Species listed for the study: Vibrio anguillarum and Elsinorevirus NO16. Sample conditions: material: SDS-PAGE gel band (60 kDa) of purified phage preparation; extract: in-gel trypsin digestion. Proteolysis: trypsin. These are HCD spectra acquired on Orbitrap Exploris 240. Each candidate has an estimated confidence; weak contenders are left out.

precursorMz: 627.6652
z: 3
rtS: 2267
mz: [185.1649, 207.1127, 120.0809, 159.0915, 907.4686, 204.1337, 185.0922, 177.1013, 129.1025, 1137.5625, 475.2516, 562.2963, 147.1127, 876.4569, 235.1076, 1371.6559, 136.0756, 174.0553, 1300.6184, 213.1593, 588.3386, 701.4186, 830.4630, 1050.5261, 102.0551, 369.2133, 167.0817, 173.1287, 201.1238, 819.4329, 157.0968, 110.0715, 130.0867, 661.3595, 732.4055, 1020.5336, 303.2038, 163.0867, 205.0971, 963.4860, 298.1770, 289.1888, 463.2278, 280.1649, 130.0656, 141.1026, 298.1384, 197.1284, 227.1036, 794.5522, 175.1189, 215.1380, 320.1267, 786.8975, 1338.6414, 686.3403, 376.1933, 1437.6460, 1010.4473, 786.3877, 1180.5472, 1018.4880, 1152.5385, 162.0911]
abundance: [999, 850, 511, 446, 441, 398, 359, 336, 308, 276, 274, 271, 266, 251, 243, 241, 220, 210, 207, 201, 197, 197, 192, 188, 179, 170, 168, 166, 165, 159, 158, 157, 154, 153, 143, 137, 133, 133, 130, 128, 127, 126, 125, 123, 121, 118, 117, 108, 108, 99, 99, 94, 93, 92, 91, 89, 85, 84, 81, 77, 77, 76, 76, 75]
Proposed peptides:
1. VIPSIAYTEPEVAWVGK + a sodium ion in place of a proton (+21.982 Da) (site open) | strong, 90%
Ions assigned: 185.1649 = a2, 159.0915 = imm. W, 907.4686 = y8, 204.1337 = y2, 129.1025 = y1-H2O, 1137.5625 = y10, 147.1127 = y1, 1371.6559 = y12, 136.0756 = imm. Y, 1300.6184 = y11, 213.1593 = b2, 102.0551 = imm. E, 369.2133 = int PSIA, 130.0867 = y1-NH3, 303.2038 = y3, 298.1770 = int IPS, 280.1649 = int IPS-H2O, 686.3403 = y12^2, 786.3877 = y14^2, 1018.4880 = y9-H2O